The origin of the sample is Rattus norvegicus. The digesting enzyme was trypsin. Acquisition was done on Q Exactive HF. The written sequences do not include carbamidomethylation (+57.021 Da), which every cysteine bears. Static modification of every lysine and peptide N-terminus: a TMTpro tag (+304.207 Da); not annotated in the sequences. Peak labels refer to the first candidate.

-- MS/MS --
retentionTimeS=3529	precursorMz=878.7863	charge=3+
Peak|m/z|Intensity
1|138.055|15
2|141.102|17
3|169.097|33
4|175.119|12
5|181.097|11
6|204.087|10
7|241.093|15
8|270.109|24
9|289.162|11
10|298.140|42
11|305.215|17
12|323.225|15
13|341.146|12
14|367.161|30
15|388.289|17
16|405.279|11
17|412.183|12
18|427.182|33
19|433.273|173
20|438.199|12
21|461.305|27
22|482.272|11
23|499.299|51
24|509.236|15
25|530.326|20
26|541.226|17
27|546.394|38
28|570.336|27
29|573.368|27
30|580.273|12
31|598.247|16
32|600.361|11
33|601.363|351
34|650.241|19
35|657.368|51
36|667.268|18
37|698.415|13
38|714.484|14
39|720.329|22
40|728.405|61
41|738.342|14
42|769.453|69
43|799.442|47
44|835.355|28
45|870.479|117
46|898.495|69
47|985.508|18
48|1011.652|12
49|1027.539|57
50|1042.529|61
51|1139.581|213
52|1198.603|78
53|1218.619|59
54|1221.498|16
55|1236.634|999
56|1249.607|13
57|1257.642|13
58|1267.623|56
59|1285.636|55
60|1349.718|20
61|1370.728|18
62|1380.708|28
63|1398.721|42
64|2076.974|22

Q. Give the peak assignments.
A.
ion	m/z
int. PA-CO	141.102
int. PA	169.097
y1	175.119
int. PGD	270.109
y3	289.162
int. PAE	298.140
whole tag	305.215
int. PGDA	341.146
int. PPGD	367.161
a1	405.279
int. PGDAA	412.183
int. PAEE	427.182
b1	433.273
int. PPGDA	438.199
y5-NH3	482.272
y5	499.299
int. PPGDAA	509.236
b2	530.326
int. PAEEN	541.226
y6	570.336
a3	573.368
int. PAEENG	598.247
b3	601.363
y7	657.368
b4	698.415
y8	728.405
b5	769.453
y9	799.442
y10	870.479
b6	898.495
y11	985.508
b7	1027.539
y12	1042.529
y13	1139.581
b9	1198.603
y14-H2O	1218.619
y14	1236.634
a10	1257.642
b10-H2O	1267.623
b10	1285.636
y15	1349.718
a11	1370.728
b11-H2O	1380.708
b11	1398.721

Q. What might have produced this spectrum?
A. QPAPAEENGSLPPGDAAASAPLGGR [firm]